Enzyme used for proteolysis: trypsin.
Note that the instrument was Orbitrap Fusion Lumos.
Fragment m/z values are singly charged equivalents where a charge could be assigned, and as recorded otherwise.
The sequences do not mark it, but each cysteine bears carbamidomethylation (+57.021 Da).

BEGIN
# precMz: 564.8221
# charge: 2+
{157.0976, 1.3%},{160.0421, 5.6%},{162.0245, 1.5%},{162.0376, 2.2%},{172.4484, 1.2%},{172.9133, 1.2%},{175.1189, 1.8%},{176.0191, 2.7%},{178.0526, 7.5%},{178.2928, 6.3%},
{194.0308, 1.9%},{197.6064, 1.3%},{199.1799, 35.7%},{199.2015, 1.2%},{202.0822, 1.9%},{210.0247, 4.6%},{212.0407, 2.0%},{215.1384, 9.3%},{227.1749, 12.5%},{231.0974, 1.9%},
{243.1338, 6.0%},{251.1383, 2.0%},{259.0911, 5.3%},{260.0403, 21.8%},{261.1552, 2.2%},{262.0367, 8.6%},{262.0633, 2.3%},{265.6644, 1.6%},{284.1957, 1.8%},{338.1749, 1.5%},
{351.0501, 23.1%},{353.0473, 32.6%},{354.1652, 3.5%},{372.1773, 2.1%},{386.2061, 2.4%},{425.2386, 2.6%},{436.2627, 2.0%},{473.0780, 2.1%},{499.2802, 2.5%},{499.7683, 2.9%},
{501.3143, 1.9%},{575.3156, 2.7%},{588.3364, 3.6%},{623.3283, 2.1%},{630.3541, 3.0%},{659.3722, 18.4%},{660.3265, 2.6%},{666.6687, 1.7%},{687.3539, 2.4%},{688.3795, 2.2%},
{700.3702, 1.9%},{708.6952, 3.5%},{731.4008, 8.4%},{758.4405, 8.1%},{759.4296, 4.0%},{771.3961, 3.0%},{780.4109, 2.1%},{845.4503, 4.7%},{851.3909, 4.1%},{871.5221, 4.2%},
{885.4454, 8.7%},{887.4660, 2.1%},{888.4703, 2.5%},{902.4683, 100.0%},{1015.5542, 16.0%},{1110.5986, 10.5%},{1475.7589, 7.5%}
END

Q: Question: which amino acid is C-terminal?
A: Arginine, R.

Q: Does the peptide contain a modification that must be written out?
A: No, none.

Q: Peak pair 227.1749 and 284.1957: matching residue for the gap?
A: Taking the difference yields 57.0208, in agreement with glycine (G), residue mass 57.0215.

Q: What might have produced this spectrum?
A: IIGNTENLVR
How sure: confident
Competing matches: none

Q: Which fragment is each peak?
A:
m/z 175.1189: y1
m/z 501.3143: y4
m/z 630.3541: y5
m/z 731.4008: y6
m/z 845.4503: y7
m/z 902.4683: y8
m/z 1015.5542: y9
m/z 227.1749: b2
m/z 284.1957: b3
m/z 499.2802: b5
m/z 885.4454: y8-NH3
m/z 499.7683: y9-NH3++
m/z 199.1799: a2
m/z 231.0974: internal TE
m/z 386.2061: internal IGNT

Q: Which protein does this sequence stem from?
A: Phosphoserine aminotransferase (Psat1, Q99K85), residues 52 to 61.

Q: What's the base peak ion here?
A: m/z 902.4683 = y8; the last 8 residues (GNTENLVR), charge 1+.